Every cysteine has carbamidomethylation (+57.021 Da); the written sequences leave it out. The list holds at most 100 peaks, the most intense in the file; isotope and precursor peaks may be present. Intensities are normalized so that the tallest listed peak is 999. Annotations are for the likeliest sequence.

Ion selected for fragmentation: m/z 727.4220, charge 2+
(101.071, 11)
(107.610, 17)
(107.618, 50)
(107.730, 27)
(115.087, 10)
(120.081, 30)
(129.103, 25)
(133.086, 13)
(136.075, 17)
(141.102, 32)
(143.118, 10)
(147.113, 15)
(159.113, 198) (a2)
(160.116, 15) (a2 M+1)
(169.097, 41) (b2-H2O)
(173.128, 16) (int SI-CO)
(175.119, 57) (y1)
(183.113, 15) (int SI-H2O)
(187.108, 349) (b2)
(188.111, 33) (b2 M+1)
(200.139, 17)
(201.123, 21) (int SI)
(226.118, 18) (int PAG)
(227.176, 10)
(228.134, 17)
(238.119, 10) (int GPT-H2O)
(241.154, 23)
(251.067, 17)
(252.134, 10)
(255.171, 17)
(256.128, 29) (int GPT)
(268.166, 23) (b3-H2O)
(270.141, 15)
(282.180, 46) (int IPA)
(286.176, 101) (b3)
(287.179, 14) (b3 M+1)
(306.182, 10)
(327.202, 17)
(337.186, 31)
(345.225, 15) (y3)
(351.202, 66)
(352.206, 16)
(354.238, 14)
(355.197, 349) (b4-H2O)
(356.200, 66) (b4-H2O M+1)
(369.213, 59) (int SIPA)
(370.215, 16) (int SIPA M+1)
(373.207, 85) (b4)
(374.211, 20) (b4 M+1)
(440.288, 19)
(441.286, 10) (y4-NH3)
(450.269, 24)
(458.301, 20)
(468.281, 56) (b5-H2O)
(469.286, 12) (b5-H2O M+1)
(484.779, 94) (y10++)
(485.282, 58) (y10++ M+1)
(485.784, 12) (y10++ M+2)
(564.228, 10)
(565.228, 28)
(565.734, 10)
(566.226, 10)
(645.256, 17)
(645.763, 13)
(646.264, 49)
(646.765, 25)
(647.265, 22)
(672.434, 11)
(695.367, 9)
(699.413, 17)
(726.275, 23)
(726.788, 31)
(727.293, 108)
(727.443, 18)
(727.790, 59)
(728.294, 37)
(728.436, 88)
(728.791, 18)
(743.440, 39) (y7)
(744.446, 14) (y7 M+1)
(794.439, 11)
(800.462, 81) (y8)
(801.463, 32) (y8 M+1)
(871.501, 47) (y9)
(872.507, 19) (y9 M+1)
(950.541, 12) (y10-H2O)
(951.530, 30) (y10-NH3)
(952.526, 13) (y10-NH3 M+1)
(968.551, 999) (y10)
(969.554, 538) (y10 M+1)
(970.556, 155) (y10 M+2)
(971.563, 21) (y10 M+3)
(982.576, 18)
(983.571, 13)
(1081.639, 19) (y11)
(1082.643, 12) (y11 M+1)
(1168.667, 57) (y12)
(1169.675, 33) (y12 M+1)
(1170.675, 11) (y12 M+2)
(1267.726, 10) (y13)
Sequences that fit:
1. SVVSIPAGPTSIAVR, 99%
Formula: C64H112N18O20
Precursor mass error: -0.4 ppm
Bonds covered: 9 of 14
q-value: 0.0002
From protein: Fructose-bisphosphate aldolase (D9Q98_002570, A0A9D4TTS5)
Residues: 168-182
Precursor neutral mass: 1452.829 Da
Residues the ladder does not order: S1-V2, P9-I12, A13-V14

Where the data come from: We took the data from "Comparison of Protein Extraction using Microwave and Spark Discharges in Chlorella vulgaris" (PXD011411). Species sampled: Chlorella vulgaris. Peptides were produced with trypsin as the protease. For these measurements the instrument was Q Exactive and fragmentation was done by HCD.